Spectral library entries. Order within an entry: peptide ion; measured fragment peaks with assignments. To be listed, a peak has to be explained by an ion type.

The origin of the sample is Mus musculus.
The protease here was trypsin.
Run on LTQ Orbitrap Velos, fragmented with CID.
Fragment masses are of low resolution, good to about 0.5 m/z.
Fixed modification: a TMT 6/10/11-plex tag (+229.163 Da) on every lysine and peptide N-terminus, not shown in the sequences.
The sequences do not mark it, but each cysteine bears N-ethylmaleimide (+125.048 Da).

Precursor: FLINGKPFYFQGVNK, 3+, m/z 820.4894
m/z 377.4, Int. 207 (b1) | m/z 490.3, Int. 494 (y2 or b2) | m/z 566.6, Int. 862 (b6(2+)) | m/z 646.4, Int. 419 (y4) | m/z 688.6, Int. 320 (b8(2+)) | m/z 717.5, Int. 142 (b4) | m/z 770.3, Int. 558 (b9(2+)) | m/z 774.4, Int. 245 (y5 or b5) | m/z 843.7, Int. 490 (y10(2+) or b10(2+)) | m/z 872.2, Int. 392 (y11(2+)) |
m/z 907.8, Int. 653 (b11(2+)) | m/z 921.5, Int. 318 (y6) | m/z 922.5, Int. 166 (y6 13C) | m/z 936.3, Int. 349 (b12(2+)) | m/z 985.9, Int. 999 (y13(2+) or b13(2+)) | m/z 1042.4, Int. 724 (y14(2+) or b14(2+)) | m/z 1328.6, Int. 427 (y9) | m/z 1329.6, Int. 403 (y9 13C)
Estimated confidence: 99%

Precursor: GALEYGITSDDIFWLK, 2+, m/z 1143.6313
m/z 376.1, Int. 332 (y1) | m/z 600.5, Int. 677 (b4) | m/z 675.4, Int. 647 (y3) | m/z 763.4, Int. 640 (b5) | m/z 820.4, Int. 500 (b6) | m/z 822.5, Int. 417 (y4) | m/z 933.6, Int. 547 (b7) | m/z 935.5, Int. 905 (y5) | m/z 1034.5, Int. 526 (b8) | m/z 1050.5, Int. 738 (y6) |
m/z 1134.5, Int. 385 (precursor-H2O(2+)) | m/z 1236.6, Int. 661 (b10) | m/z 1351.6, Int. 999 (b11) | m/z 1352.7, Int. 515 (b11 13C) | m/z 1353.6, Int. 928 (y9) | m/z 1464.7, Int. 340 (b12) | m/z 1466.7, Int. 383 (y10) | m/z 1523.7, Int. 889 (y11) | m/z 1611.7, Int. 768 (b13) | m/z 1686.8, Int. 641 (y12) |
m/z 1797.8, Int. 345 (b14) | m/z 1910.8, Int. 617 (b15)
Estimated confidence: 99%

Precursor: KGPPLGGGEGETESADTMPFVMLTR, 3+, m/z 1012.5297
m/z 587.5, Int. 93 (b1) | m/z 626.6, Int. 223 (b9(2+)) | m/z 719.4, Int. 298 (b11(2+)) | m/z 770.1, Int. 214 (b12(2+)) | m/z 825.6, Int. 116 (b13-H2O(2+)) | m/z 834.7, Int. 458 (b13(2+)) | m/z 863.5, Int. 563 (y7) | m/z 869.1, Int. 102 (b14-H2O(2+)) | m/z 878.2, Int. 345 (b14(2+)) | m/z 904.6, Int. 193 (b15-H2O(2+)) |
m/z 913.8, Int. 130 (b15(2+)) | m/z 971.2, Int. 999 (b16(2+)) | m/z 994.5, Int. 95 (y8) | m/z 1021.7, Int. 135 (b17(2+)) | m/z 1065.7, Int. 85 (b7) | m/z 1078.2, Int. 243 (b18-H2O(2+)) | m/z 1087.3, Int. 413 (b18(2+)) | m/z 1095.5, Int. 356 (y9) | m/z 1096.5, Int. 219 (y9 13C) | m/z 1210.6, Int. 255 (y10) |
m/z 1211.6, Int. 160 (y10 13C) | m/z 1258.9, Int. 208 (b21(2+)) | m/z 1281.6, Int. 152 (y11) | m/z 1282.6, Int. 135 (y11 13C) | m/z 1324.6, Int. 89 (b22(2+)) | m/z 1368.6, Int. 199 (y12) | m/z 1369.7, Int. 172 (y12 13C) | m/z 1497.6, Int. 112 (y13) | m/z 1598.7, Int. 95 (y14) | m/z 1599.7, Int. 85 (y14 13C)
Estimated confidence: 99%